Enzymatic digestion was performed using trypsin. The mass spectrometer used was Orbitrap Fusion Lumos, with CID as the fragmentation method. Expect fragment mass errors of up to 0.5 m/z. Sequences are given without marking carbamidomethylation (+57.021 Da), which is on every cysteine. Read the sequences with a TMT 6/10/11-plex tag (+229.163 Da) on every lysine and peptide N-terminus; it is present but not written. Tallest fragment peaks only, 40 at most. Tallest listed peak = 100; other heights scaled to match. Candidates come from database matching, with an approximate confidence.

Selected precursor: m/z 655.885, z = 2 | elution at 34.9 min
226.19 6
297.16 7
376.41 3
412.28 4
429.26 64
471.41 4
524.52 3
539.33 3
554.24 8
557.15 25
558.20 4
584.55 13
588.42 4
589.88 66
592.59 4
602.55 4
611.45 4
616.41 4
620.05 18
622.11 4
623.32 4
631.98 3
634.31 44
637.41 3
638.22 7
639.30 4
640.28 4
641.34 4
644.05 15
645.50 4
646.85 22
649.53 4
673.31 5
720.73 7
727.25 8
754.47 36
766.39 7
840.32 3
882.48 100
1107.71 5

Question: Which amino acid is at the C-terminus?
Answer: Residue: asparagine (N).

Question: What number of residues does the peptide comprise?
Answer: Its length is 10 residues.

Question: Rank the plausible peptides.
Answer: {"QLLGIQPQAN": 0.99}

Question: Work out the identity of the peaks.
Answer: b6 = 882.48, y4 = 429.26, b5 = 754.47, y5 = 557.15, parent-H2O++ = 646.85, b3 = 584.55, y7 = 727.25, b8 = 1107.71, y4-NH3 = 412.28, b4 = 641.34, b4-H2O = 623.32, b2 = 471.41, y5 isotope = 558.20, y8 = 840.32

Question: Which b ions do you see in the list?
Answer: b2, b3, b4, b5, b6 and b8.

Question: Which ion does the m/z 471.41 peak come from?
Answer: mz=471.41; ion=b2; description=the first 2 residues (QL), charge 1+

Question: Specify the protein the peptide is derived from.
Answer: Protein mono-ADP-ribosyltransferase PARP4 (Parp4, E9PYK3), residues 1948 to 1957.

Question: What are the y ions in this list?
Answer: y4, y5, y7 and y8.